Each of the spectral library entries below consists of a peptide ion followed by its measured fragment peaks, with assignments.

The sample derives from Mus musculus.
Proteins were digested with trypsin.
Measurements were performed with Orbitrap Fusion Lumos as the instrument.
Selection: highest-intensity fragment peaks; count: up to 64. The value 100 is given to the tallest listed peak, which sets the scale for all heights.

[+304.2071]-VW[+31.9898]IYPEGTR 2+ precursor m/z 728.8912
[1036.467, 100.0] [y8-NH3]
[1299.643, 94.6]
[333.186, 58.8] [y3]
[1295.631, 56.2]
[898.494, 51.2] [b4]
[735.432, 41.6] [b3]
[175.117, 32.7] [y1]
[1258.712, 30.2]
[622.349, 29.2] [b2]
[542.254, 26.5] [y5-NH3]
[1227.606, 25.0]
[404.280, 24.2] [b1]
[559.280, 24.0] [y5]
[230.169, 23.6]
[1053.494, 21.2] [y8]
[421.307, 19.2]
[1124.588, 17.0] [b6]
[305.213, 16.3] [tag ion]
[722.344, 16.1] [y6]
[451.317, 14.3]
[376.286, 13.9] [a1]
[835.423, 13.2] [y7]
[870.499, 13.2] [a4]
[1110.680, 13.1]
[707.438, 12.5] [a3]
[665.399, 11.9]
[1278.613, 11.9]
[499.248, 11.7]
[1193.716, 11.3]
[136.075, 11.3] [Imm-Y]
[1282.631, 10.8]
[1328.638, 10.7]
[629.360, 10.2]
[316.160, 9.7] [y3-NH3]
[1152.566, 9.5]
[227.101, 9.0] [internal PE]
[158.091, 8.0] [y1-NH3]
[679.394, 8.0]
[715.387, 6.6]
[555.341, 6.4]
[663.395, 6.0]
[1011.614, 6.0]
[323.223, 5.9]
[332.159, 5.9] [internal W[+31.9898]I]
[705.319, 5.8] [y6-NH3]
[524.244, 5.7]
[232.176, 5.6]
[1238.621, 5.5]
[647.397, 5.4]
[1235.601, 5.4]
[1096.592, 5.4] [a6]
[711.369, 5.1]
[1324.619, 4.9]
[284.122, 4.6] [internal PEG]
[1209.582, 4.6]
[462.793, 4.6]
[596.859, 4.6]
[1438.758, 4.4]
[1224.589, 4.3]
[385.170, 4.3] [internal PEGT]
[110.071, 4.2]
[711.438, 4.1]
[541.342, 4.1]
[1254.636, 4.1]
Estimated confidence: 0.90

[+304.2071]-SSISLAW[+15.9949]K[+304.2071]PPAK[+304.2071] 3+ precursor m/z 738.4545
[716.460, 100.0] [y4]
[1475.812, 98.6]
[1315.673, 37.0]
[451.319, 33.6] [y1]
[230.169, 32.1]
[305.214, 31.1] [tag ion]
[863.512, 22.8] [b6]
[619.407, 20.6] [y3]
[729.904, 18.8]
[1497.884, 18.3] [b8]
[679.393, 18.2] [b4]
[388.287, 17.6]
[792.476, 16.7] [b5]
[368.227, 16.4]
[418.298, 15.5]
[2149.265, 13.7]
[1314.673, 13.3]
[479.278, 11.7] [b2]
[592.362, 11.1] [b3]
[2053.186, 9.8]
[392.246, 9.7] [b1]
[1342.771, 9.4]
[829.405, 9.4]
[522.356, 8.1] [y2]
[1082.612, 7.4]
[1332.819, 7.3]
[774.466, 6.6] [b5-H2O]
[232.176, 6.5]
[1025.497, 6.5]
[1839.030, 6.4]
[323.224, 5.9]
[1829.995, 5.9]
[461.303, 5.9]
[1469.898, 5.7] [a8]
[1297.660, 5.7]
[1246.644, 5.4]
[1302.673, 5.2]
[574.886, 5.1] [y5^2]
[877.522, 5.0]
[1304.677, 4.9]
[764.478, 4.9] [a5]
[661.385, 4.9] [b4-H2O]
[1043.508, 4.9]
[1065.593, 4.8] [b7]
[559.336, 4.8]
[1337.735, 4.8]
[1301.693, 4.8]
[1346.676, 4.7]
[1190.707, 4.7]
[1988.119, 4.7]
[175.118, 4.7]
[564.365, 4.6] [a3]
[390.302, 4.4]
[716.352, 4.3]
[1340.755, 4.3]
[561.346, 4.2]
[1902.095, 4.1]
[506.324, 4.0]
[729.400, 4.0]
[651.437, 4.0]
[423.587, 3.9]
[976.157, 3.9]
[110.071, 3.9]
[463.284, 3.8]
Estimated confidence: 0.90

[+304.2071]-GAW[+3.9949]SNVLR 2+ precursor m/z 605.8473
[1049.547, 100.0]
[175.119, 77.9] [y1]
[761.392, 52.6] [y6-NH3]
[824.421, 44.7] [b5]
[923.489, 32.6] [b6]
[450.299, 23.6]
[981.521, 22.9]
[230.170, 17.8]
[271.176, 17.6] [y2-NH3]
[433.273, 16.4] [b2]
[1032.526, 15.2]
[623.347, 15.2] [b3]
[806.411, 14.6] [b5-H2O]
[588.343, 12.5] [y5]
[895.493, 12.1] [a6]
[710.378, 11.3] [b4]
[158.092, 10.6] [y1-NH3]
[362.235, 10.2] [b1]
[978.512, 10.0]
[906.476, 10.0]
[863.442, 9.6]
[849.455, 9.6] [y7]
[305.214, 9.3] [tag ion]
[174.055, 9.2]
[288.203, 8.7] [y2]
[439.245, 8.7]
[1078.544, 7.4]
[387.272, 7.4] [y3]
[484.287, 7.3] [y4-NH3]
[788.400, 7.1]
[1192.676, 6.5]
[778.418, 6.4] [y6]
[448.251, 6.3]
[796.424, 5.8] [a5]
[110.071, 5.8]
[323.225, 5.6]
[233.180, 5.4]
[156.113, 4.8]
[577.327, 4.8]
[146.060, 4.7]
[412.715, 4.6]
[692.367, 4.3] [b4-H2O]
[370.245, 4.1] [y3-NH3]
[1020.529, 4.0]
[562.317, 3.9]
[501.312, 3.9] [y4]
[116.070, 3.6]
[880.445, 3.6]
[430.735, 3.3]
[862.439, 3.3]
[1051.681, 3.3]
[1049.421, 3.3]
[996.525, 3.2]
[779.399, 3.1]
[990.515, 3.0]
[1077.538, 3.0]
[330.686, 2.9]
[301.151, 2.9] [internal SNV]
[746.334, 2.9]
[768.378, 2.8]
[115.086, 2.8]
[1051.737, 2.7]
[876.434, 2.7]
[602.361, 2.7]
Estimated confidence: 0.90

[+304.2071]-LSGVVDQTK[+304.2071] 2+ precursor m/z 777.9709
[875.520, 100.0] [b6]
[418.300, 96.8] [b1]
[595.376, 93.9]
[680.428, 88.9] [y3]
[451.322, 76.8] [y1]
[305.215, 71.9] [tag ion]
[661.423, 68.0] [b4]
[1393.798, 67.9]
[230.171, 63.9]
[795.456, 61.1] [y4]
[710.403, 59.2]
[760.493, 56.9] [b5]
[1137.649, 52.4] [y8]
[894.522, 50.7] [y5]
[960.504, 49.1]
[468.280, 47.7]
[552.370, 44.5] [y2]
[390.305, 42.1] [a1]
[562.355, 37.1] [b3]
[607.339, 32.5]
[505.333, 32.5] [b2]
[1003.580, 29.9] [b7]
[732.392, 29.8]
[1050.618, 28.9] [y7]
[233.181, 28.2]
[633.428, 27.3] [a4]
[663.403, 26.7] [y3-NH3]
[845.477, 23.6]
[631.342, 22.7]
[1104.628, 22.1] [b8]
[823.488, 20.2]
[1382.793, 19.4]
[1163.596, 19.3]
[807.459, 19.0]
[538.353, 18.8]
[388.288, 17.6]
[1325.776, 17.6]
[1250.727, 16.7]
[440.285, 16.6]
[1536.921, 16.1]
[392.248, 15.9]
[1087.600, 15.8] [b8-NH3]
[817.479, 15.1]
[175.119, 13.8]
[1376.769, 12.5]
[1380.782, 12.3]
[232.178, 11.7]
[1323.763, 11.5]
[924.539, 10.7]
[1381.817, 10.7]
[179.170, 10.2]
[892.546, 8.3]
[270.108, 7.9]
[645.450, 7.5]
[975.574, 7.1]
[922.495, 7.0]
[745.906, 6.8]
[1510.890, 6.6]
[387.167, 6.6]
[513.257, 6.5]
[983.525, 6.5]
[993.594, 6.4] [y6]
[487.321, 6.4] [b2-H2O]
[977.506, 6.3]
Estimated confidence: 0.99

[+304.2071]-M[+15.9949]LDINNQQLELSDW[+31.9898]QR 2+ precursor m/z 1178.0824
[2291.156, 100.0]
[521.246, 78.4] [y3]
[616.362, 70.3] [b3-CH4SO]
[504.219, 58.2] [y3-NH3]
[1675.801, 52.5] [y13]
[836.388, 35.9] [y6]
[388.251, 27.0]
[2274.135, 26.5]
[1562.718, 26.0] [y12]
[680.360, 24.7] [b3]
[965.430, 21.1] [y7]
[723.305, 21.1] [y5]
[2221.083, 19.9]
[175.118, 19.8] [y1]
[1078.514, 19.2] [y8]
[452.249, 16.7] [b1]
[1206.574, 16.3] [y9]
[1448.675, 14.9] [y11]
[843.489, 14.7] [b5-CH4SO]
[230.170, 13.9]
[729.446, 13.3] [b4-CH4SO]
[305.214, 13.0] [tag ion]
[636.273, 12.8] [y4]
[1213.648, 12.5] [b8-CH4SO]
[1334.634, 12.4] [y10]
[501.335, 11.6] [b2-CH4SO]
[1790.830, 11.3] [y14]
[957.531, 11.0] [b6-CH4SO]
[1085.590, 10.7] [b7-CH4SO]
[1903.909, 10.4] [y15]
[360.256, 9.3]
[1455.774, 8.4] [b10-CH4SO]
[1545.696, 8.1] [y12-NH3]
[1658.779, 7.6] [y13-NH3]
[447.325, 7.4]
[1431.650, 7.1] [y11-NH3]
[1189.549, 6.7] [y9-NH3]
[1317.608, 6.6] [y10-NH3]
[276.215, 6.3]
[303.176, 6.2] [y2]
[907.487, 6.2] [b5]
[1120.663, 6.2]
[793.445, 6.1] [b4]
[1137.077, 5.9]
[1326.735, 5.7] [b9-CH4SO]
[1630.749, 5.6]
[861.512, 5.5]
[1160.665, 5.4]
[2338.131, 5.4]
[1134.680, 4.8]
[1021.527, 4.7] [b6]
[565.333, 4.7] [b2]
[2256.112, 4.7]
[706.281, 4.6] [y5-NH3]
[947.420, 4.6] [y7-H2O]
[158.092, 4.3] [y1-NH3]
[1773.808, 4.3] [y14-NH3]
[619.246, 4.3] [y4-NH3]
[1277.649, 4.2] [b8]
[1502.699, 4.1]
[819.364, 4.1] [y6-NH3]
[1770.906, 4.1] [b13-CH4SO]
[286.150, 4.1] [y2-NH3]
[1573.685, 4.1]
Estimated confidence: 0.90

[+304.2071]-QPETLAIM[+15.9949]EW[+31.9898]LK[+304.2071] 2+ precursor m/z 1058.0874
[433.273, 100.0] [b1]
[994.552, 28.4] [y5-CH4SO]
[451.320, 23.2] [y1]
[944.537, 22.9] [b6]
[2051.166, 21.6]
[405.278, 21.0] [a1]
[1618.898, 18.7] [y11-CH4SO]
[305.214, 18.1] [tag ion]
[230.170, 17.8]
[873.500, 13.8] [b5]
[760.417, 13.7] [b4]
[967.539, 12.5]
[1178.674, 12.3] [y7-CH4SO]
[564.404, 12.0] [y2]
[765.446, 11.7] [y3-NH3]
[1107.637, 10.7] [y6-CH4SO]
[659.368, 10.3] [b3]
[1130.603, 10.0]
[782.473, 9.8] [y3]
[911.513, 9.2] [y4]
[322.240, 8.6]
[512.272, 7.9] [internal PETLA]
[1891.027, 7.4]
[1314.685, 7.3]
[1682.893, 6.8] [y11]
[175.119, 6.7]
[328.150, 6.2] [internal PET]
[455.177, 6.2]
[418.298, 5.9]
[541.261, 5.4]
[248.193, 5.2]
[845.505, 4.9] [a5]
[1102.606, 4.7]
[483.172, 4.6]
[1392.805, 4.6] [y9-CH4SO]
[432.269, 4.5]
[1296.677, 4.5]
[554.208, 4.4]
[625.354, 4.4] [internal PETLAI]
[1171.642, 4.0] [y6]
[895.524, 3.9]
[1291.760, 3.9] [y8-CH4SO]
[1029.625, 3.9]
[1894.021, 3.7]
[1961.059, 3.6]
[227.102, 3.6] [internal PE]
[1269.703, 3.4] [b9-CH4SO]
[1458.757, 3.3]
[1959.044, 3.3]
[517.367, 3.3]
[388.288, 3.3]
[1487.765, 3.3] [b10-CH4SO]
[1242.679, 3.2] [y7]
[470.275, 3.2]
[232.177, 3.2]
[1017.565, 3.2]
[441.233, 3.1] [internal PETL]
[794.469, 3.1]
[949.527, 3.0]
[631.415, 2.9]
[304.230, 2.9]
[390.303, 2.9]
[559.271, 2.9]
[1040.602, 2.8] [b7-NH3]
Estimated confidence: 0.90